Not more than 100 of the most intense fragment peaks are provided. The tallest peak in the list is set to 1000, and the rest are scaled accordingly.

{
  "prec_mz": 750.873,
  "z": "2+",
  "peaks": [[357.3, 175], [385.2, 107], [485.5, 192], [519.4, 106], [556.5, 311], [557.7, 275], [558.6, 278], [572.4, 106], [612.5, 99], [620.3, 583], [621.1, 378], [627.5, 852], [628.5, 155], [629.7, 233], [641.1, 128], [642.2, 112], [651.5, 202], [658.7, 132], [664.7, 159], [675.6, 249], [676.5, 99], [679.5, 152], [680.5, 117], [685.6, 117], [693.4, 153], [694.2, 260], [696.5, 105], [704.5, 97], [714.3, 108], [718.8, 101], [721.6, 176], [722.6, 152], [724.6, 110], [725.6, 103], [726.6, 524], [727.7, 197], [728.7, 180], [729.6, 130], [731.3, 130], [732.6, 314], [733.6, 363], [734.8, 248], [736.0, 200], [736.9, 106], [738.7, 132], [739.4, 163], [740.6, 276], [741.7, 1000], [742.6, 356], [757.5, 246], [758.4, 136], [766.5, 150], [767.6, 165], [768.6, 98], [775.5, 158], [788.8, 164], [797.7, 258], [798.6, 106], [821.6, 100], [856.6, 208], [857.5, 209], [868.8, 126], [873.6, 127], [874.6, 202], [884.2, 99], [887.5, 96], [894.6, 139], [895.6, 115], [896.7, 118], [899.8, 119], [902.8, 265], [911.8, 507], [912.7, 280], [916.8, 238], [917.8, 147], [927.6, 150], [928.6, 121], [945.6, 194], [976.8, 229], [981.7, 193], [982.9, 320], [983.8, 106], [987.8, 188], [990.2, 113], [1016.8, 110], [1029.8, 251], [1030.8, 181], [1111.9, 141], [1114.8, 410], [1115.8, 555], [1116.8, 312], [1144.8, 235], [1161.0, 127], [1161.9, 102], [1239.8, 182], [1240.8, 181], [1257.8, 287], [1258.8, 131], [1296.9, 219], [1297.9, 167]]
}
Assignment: EMEEANAVAAQLPK (prob. 99%)
Modifications: none
Elemental formula: C63H105N17O23S
Calculated monoisotopic mass: 1499.7290 Da
Backbone bonds with an ion: 10 of 13
Residues whose order the peaks leave open: E1-E3, P13-K14
Assigned peaks: precursor-H2O++ = 741.7, y6 = 627.5, y7 = 726.6, y9 = 911.8, y10 = 982.9, y5 = 556.5, b12 = 1257.8, y9 M+1 = 912.7, y8 = 797.7, b7-H2O = 757.5, b8-NH3 = 857.5, b8-H2O = 856.6, b8 = 874.6, y7 M+1 = 727.7, b9 = 945.6, y4 = 485.5, y3 = 357.3, b7 = 775.5, y6 M+1 = 628.5, y11 = 1111.9, y9-NH3 = 894.6, b12 M+1 = 1258.8, b5-H2O = 572.4, y10 M+1 = 983.8, y8 M+1 = 798.6, b4 = 519.4, b6 = 704.5

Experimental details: The sample was prepared from Selaginella moellendorffii. Sample conditions: run type: fraction series; material: green tissue; extract: native protein extract, size exclusion chromatography; fraction: SEC fraction 26. Peptides were produced with trypsin as the protease. Acquisition was done on Orbitrap Fusion Lumos. Fragment masses are of low resolution, good to about 0.5 m/z.